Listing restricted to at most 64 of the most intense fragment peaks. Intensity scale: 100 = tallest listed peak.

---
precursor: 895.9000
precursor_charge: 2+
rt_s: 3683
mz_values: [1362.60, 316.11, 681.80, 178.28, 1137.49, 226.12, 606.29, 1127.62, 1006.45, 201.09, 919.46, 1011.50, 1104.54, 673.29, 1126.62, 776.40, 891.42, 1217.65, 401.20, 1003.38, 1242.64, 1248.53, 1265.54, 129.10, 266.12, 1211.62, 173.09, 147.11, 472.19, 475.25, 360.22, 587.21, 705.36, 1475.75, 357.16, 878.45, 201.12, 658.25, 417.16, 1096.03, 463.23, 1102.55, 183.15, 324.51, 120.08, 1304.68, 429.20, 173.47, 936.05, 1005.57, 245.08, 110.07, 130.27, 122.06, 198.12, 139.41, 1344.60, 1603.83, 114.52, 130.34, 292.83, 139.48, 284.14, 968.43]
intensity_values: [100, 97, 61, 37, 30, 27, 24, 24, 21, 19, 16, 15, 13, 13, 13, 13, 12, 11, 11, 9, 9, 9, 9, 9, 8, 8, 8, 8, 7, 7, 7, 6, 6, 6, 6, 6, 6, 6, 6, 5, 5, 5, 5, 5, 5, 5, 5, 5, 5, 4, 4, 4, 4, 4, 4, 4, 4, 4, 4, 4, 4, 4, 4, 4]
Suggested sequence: AEDLPQMDDAVMDNVK
Estimated confidence: 0.99
Molecular formula: C73H119N19O29S2
Matched intensity: 65%
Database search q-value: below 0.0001
From protein: Dysferlin (DYSF, O75923)
Protein positions: 388-403
Protein's organism: Homo sapiens
Neutral mass: 1789.785 Da
Ions assigned:
| m/z | ion |
|---|---|
| 147.11 | y1 |
| 360.22 | y3 |
| 475.25 | y4 |
| 606.29 | y5 |
| 705.36 | y6 |
| 776.40 | y7 |
| 891.42 | y8 |
| 1006.45 | y9 |
| 1137.49 | y10 |
| 1265.54 | y11 |
| 1362.60 | y12 |
| 681.80 | y12++ |
| 201.09 | b2 |
| 316.11 | b3 |
| 429.20 | b4 |
| 129.10 | y1-H2O |
| 1248.53 | y11-NH3 |
| 1344.60 | y12-H2O |
| 673.29 | y12-NH3++ |
| 173.09 | a2 |
| 401.20 | a4 |
| 198.12 | int PQ-CO |
| 226.12 | int PQ |
| 245.08 | int ED |
| 357.16 | int PQM |
| 472.19 | int PQMD |
| 587.21 | int PQMDD |
| 658.25 | int PQMDDA |

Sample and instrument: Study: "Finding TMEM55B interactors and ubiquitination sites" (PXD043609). Sampled organism(s): Homo sapiens. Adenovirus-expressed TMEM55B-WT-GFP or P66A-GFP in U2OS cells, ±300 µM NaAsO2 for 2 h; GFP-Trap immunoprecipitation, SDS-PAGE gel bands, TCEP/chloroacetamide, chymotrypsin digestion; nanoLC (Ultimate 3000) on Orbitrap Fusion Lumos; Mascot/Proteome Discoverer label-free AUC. Experimental condition: strain: U2OS; material: cells; genotype: overexpression of TMEM55B-GFP; extract: GFP immunoprecipitation, gel bands. Mass spectrometer Orbitrap Fusion Lumos, fragmentation HCD.